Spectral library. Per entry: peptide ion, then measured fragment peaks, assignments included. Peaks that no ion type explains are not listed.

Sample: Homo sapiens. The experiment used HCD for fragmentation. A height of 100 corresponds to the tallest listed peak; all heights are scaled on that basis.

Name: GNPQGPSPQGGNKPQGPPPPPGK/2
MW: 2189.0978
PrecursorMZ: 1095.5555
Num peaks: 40
226.119 14 PQ internal
283.140 6 PQG internal
301.187 4 y3
380.230 3 y4-H2O
398.240 19 y4
437.178 8 b5-NH3
454.205 5 b5
467.226 6 PQGPS internal
495.293 24 y5
582.302 4 PQGGNK internal
592.346 19 y6
621.262 5 b7-NH3
638.290 6 b7
689.399 17 y7
746.420 10 y8
776.916 15 y16 2+
820.433 3 y17 2+
863.402 3 b9
868.958 18 y18 2+
888.959 4 y19-NH3 2+
897.468 46 y19 2+
920.430 3 b10
961.491 4 y20 2+
971.532 27 y10
1001.020 5 y21-H2O 2+
1001.513 12 y21-NH3 2+
1010.024 100 y21 2+
1086.550 5 precursor-H2O 2+
1087.045 20 precursor-NH3 2+
1099.628 7 y11
1219.584 3 b13
1270.694 4 y13
1327.716 11 y14
1444.686 4 b15
1501.719 6 b16
1552.824 21 y16
1598.772 4 b17
1695.825 3 b18
1736.919 8 y18
1793.922 10 y19
How sure: 99%